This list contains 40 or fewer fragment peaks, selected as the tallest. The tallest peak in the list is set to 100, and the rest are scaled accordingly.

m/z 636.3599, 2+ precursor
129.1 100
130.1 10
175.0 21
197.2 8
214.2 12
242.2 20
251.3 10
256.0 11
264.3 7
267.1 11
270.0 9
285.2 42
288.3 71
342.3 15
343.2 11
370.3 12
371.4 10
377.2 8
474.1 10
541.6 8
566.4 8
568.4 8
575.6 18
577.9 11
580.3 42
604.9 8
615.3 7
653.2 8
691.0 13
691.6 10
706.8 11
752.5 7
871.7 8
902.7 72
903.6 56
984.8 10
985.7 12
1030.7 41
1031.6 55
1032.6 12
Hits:
1. LKGAPVMATDLR (high)
Modified residues: none; Bonds covered: 7 of 11; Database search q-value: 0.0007; Source protein: UDP-N-acetylglucosamine 1-carboxyvinyltransferase (murA, A9W480); Location: 371-382; Taxon: Methylorubrum extorquens; Order not shown by the fragments: G3-A4, P5-V6, A8-D10
Fragment annotation:
129.1 100 none
130.1 10 none
175.0 21 y1
197.2 8 none
214.2 12 a2
242.2 20 b2
251.3 10 none
256.0 11 none
264.3 7 none
267.1 11 none
270.0 9 none
285.2 42 none
288.3 71 y2
342.3 15 a4
343.2 11 none
370.3 12 b4
371.4 10 none
377.2 8 none
474.1 10 none
541.6 8 none
566.4 8 b6
568.4 8 none
575.6 18 y5
577.9 11 none
580.3 42 y11++
604.9 8 none
615.3 7 none
653.2 8 none
691.0 13 none
691.6 10 none
706.8 11 none
752.5 7 none
871.7 8 none
902.7 72 y8
903.6 56 none
984.8 10 b10
985.7 12 none
1030.7 41 y10
1031.6 55 none
1032.6 12 none

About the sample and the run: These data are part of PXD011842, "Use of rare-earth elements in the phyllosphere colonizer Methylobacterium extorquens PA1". Source species: Methylorubrum extorquens PA1. Sample conditions: strain: PA1; material: bacterial cells. Peptides were produced with trypsin as the protease. Fragmentation was carried out by HCD, with Orbitrap Fusion as the instrument. Fragment m/z values are accurate only to about 0.5.